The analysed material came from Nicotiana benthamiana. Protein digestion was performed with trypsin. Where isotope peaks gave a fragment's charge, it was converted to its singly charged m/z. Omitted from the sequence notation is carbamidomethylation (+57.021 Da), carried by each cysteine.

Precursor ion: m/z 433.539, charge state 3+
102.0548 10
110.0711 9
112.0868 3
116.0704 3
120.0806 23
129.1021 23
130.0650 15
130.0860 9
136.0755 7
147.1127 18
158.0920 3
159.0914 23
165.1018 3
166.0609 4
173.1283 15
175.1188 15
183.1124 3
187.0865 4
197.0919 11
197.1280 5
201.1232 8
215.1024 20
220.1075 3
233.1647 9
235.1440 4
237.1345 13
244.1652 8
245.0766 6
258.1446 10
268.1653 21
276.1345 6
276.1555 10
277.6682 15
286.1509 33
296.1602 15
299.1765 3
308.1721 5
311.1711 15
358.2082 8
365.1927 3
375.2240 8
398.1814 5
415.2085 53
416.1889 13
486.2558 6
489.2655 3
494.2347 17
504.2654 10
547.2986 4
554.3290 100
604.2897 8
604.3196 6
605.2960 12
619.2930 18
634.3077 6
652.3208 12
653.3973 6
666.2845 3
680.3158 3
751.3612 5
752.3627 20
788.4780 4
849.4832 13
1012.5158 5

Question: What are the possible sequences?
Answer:
1. VHAGEWDEVEK	99%

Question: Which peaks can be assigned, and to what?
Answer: 102.05 -> E immonium, 110.07 -> H immonium, 129.10 -> y(1)-H2O, 130.09 -> y(1)-NH3, 147.11 -> y(1), 159.09 -> W immonium, 237.13 -> b(2), 258.14 -> y(2)-H2O, 276.16 -> y(2), 308.17 -> b(3), 365.19 -> b(4), 375.22 -> y(3), 486.26 -> y(4)-H2O, 494.23 -> b(5), 504.27 -> y(4), 619.29 -> y(5), 652.32 -> a(6), 680.32 -> b(6)

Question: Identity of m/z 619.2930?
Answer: The identity of the m/z 619.2930 peak is y(5): the last 5 residues (DEVEK), charge 1+.